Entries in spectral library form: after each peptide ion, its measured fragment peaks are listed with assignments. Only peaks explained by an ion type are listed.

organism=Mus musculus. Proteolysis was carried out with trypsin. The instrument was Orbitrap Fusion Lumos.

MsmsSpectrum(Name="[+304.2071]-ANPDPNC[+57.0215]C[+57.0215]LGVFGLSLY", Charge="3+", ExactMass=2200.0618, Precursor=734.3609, mz=[120.080, 136.075, 173.128, 182.081, 185.092, 201.123, 205.097, 212.103, 213.087, 240.134, 258.144, 295.165, 305.214, 331.143, 348.256, 372.133, 376.251, 462.299, 490.294, 532.164, 685.346, 702.270, 702.373, 799.426, 913.468, 1055.483, 1073.499, 1216.507, 1385.613, 1403.631], height=[191, 101, 138, 81, 30, 62, 35, 131, 81, 64, 43, 55, 76, 54, 45, 95, 166, 45, 648, 41, 36, 63, 1000, 40, 154, 30, 177, 35, 58, 34], annotation=["imm(F)", "imm(Y)", "internal-LS-CO", "y1", "internal-PD-CO", "internal-LS", "internal-FG", "internal-NP", "internal-PD", "internal-GLS-H2O", "internal-GLS", "y2", "cleaved tag", "internal-C[+57.0215]LG", "a1", "internal-PNC[+57.0215]", "b1", "a2", "b2", "internal-PNC[+57.0215]C[+57.0215]", "b4-NH3", "internal-PNC[+57.0215]C[+57.0215]LG", "b4", "b5", "b6", "b7-H2O", "b7", "b8-NH3", "b10-H2O", "b10"])
Confidence: 99%

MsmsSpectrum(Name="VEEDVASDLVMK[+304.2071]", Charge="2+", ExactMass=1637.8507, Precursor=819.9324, mz=[171.112, 187.107, 201.123, 215.102, 227.066, 229.118, 245.076, 274.103, 286.139, 298.139, 305.214, 316.150, 326.134, 344.144, 356.108, 358.160, 374.118, 387.187, 445.192, 451.319, 455.176, 473.187, 544.260, 572.253, 582.359, 681.427, 794.510, 909.537, 996.568, 1067.602], height=[115, 176, 553, 161, 94, 767, 248, 135, 73, 91, 376, 176, 158, 233, 394, 160, 267, 91, 101, 976, 122, 425, 87, 67, 1000, 438, 184, 122, 237, 187], annotation=["internal-VA", "internal-DV-CO", "a2", "internal-DV", "internal-ED-H2O", "b2", "internal-ED", "internal-ASD", "internal-DVA", "internal-SDL-H2O", "cleaved tag", "internal-SDL", "internal-EDV-H2O", "internal-EDV", "internal-EED-H2O", "b3", "internal-EED", "internal-ASDL", "a4", "y1", "b4-H2O", "b4", "a5", "b5", "y2", "y3", "y4", "y5", "y6", "y7"])
Confidence: 99%